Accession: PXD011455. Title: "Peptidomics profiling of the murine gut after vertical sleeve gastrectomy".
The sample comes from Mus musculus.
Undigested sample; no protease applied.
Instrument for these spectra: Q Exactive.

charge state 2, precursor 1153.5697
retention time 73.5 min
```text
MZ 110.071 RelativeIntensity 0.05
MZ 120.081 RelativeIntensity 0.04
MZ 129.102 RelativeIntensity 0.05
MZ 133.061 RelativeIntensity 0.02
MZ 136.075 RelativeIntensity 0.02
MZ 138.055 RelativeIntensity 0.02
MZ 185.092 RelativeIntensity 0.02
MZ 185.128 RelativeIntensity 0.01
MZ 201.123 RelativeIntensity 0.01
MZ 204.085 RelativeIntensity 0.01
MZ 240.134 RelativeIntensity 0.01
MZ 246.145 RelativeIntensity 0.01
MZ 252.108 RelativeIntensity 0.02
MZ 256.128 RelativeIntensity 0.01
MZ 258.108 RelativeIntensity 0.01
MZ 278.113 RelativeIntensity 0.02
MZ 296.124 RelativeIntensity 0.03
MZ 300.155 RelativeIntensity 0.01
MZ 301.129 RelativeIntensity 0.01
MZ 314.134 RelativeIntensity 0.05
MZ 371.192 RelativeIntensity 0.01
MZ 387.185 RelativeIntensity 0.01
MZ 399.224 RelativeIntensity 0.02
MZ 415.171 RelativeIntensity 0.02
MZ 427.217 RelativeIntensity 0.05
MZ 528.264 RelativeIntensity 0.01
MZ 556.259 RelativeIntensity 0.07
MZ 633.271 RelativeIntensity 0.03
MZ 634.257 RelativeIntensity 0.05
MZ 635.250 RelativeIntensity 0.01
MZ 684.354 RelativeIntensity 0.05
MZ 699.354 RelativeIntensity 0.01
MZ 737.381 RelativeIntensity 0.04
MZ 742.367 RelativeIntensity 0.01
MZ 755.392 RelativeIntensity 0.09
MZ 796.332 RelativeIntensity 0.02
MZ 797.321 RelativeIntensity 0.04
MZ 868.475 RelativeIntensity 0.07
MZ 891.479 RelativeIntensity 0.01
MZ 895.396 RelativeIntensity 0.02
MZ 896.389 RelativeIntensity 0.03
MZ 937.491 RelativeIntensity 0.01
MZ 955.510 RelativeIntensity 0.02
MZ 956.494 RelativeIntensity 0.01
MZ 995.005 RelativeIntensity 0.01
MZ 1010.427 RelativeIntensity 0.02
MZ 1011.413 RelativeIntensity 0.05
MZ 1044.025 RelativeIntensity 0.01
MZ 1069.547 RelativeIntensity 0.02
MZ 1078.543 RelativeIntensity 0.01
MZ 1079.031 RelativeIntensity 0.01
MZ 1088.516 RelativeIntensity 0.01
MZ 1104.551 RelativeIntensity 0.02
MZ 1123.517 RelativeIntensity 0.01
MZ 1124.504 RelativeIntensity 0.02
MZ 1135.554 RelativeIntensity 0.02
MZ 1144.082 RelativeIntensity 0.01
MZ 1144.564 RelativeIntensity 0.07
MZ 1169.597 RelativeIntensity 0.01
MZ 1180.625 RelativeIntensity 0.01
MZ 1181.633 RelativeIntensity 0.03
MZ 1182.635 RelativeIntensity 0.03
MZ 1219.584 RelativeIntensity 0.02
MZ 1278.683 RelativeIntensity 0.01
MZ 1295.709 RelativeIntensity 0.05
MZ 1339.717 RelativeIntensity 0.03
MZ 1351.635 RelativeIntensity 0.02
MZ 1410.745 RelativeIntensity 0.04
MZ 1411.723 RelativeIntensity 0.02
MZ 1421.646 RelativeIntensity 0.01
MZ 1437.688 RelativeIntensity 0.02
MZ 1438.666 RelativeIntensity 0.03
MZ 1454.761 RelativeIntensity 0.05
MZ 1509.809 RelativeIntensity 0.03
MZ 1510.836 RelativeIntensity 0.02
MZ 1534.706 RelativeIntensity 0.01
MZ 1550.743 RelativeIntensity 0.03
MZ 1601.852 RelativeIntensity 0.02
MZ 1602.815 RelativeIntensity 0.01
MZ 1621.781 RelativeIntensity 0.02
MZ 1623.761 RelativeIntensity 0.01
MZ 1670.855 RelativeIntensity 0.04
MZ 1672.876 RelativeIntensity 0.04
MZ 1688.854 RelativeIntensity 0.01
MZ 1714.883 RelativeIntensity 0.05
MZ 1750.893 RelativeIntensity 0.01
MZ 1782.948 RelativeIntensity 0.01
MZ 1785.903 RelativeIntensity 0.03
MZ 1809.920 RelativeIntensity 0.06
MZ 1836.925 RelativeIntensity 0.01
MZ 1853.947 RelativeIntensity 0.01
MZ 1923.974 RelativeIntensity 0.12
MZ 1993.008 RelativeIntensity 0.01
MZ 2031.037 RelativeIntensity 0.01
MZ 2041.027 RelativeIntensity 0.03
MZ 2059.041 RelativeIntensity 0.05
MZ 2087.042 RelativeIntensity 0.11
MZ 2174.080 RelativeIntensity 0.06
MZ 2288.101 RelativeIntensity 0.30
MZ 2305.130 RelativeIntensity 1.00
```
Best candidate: PSELEKALSNLIDVYHNYSN (confident)
Modified residues: none
Mass error: +1.0 ppm
Intensity explained: 42%
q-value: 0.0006
From protein: Protein S100-A8 (S100a8, P27005)
Residues: 2-21
Order taken from the database: P1-S2
Peak annotations: 110.07 Imm-H, 133.06 y1, 136.08 Imm-Y, 185.09 b2, 296.12 b3-18, 314.13 b3, 399.22 a4, 415.17 int YHN, 427.22 b4, 528.26 a5, 556.26 b5, 634.26 y5, 684.35 b6, 737.38 b7-18, 755.39 b7, 797.32 y6, 868.48 b8, 896.39 y7, 937.49 b9-18, 955.51 b9, 1011.41 y8, 1044.03 b18^2+, 1069.55 b10, 1078.54 b19-18^2+, 1079.03 b19-17^2+, 1124.50 y9, 1144.56 precursor-18^2+, 1182.64 b11, 1219.58 y10-18, 1278.68 b12-17, 1295.71 b12, 1351.64 y11, 1410.75 b13, 1438.67 y12, 1509.81 b14, 1534.71 y13-17, 1672.88 b15, 1809.92 b16, 1923.97 b17, 1993.01 y17, 2059.04 a18, 2087.04 b18, 2174.08 b19